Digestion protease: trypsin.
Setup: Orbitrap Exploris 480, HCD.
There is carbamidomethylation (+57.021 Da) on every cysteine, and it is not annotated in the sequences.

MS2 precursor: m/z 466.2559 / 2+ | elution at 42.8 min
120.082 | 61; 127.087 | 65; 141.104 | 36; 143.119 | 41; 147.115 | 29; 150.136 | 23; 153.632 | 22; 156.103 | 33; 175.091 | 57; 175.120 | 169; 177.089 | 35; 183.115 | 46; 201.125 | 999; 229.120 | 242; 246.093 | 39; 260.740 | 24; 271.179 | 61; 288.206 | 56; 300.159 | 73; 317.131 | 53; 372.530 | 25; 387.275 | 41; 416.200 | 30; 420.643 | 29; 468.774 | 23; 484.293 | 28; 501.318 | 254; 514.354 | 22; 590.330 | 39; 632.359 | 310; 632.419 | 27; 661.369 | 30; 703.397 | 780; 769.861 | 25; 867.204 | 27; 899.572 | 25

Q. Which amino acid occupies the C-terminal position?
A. Arginine, i.e. R.

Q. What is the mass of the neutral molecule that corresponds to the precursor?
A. In daltons, 930.497, from (m/z − 1.00728) × 2.

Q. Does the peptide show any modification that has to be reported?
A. No.

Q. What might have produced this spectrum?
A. DLAMNVLR (prob. 0.99)

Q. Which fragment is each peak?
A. {"a2": 201.125, "y6": 703.397, "y5": 632.359, "y4": 501.318, "b2": 229.120, "y1": 175.120, "b3": 300.159, "y2-NH3": 271.179, "y2": 288.206, "int(AMN)": 317.131, "y3": 387.275, "int(MN)": 246.093, "int(AMNV)": 416.200, "y4-NH3": 484.293}

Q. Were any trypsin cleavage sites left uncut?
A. Missed cleavages: none.

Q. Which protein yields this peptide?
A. Fatty acid synthase (LOC113498344, A0A7E5W0P0), residues 1395 to 1402.

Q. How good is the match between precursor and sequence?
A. m/z calculated: 466.2551. Resulting error: +1.7 ppm.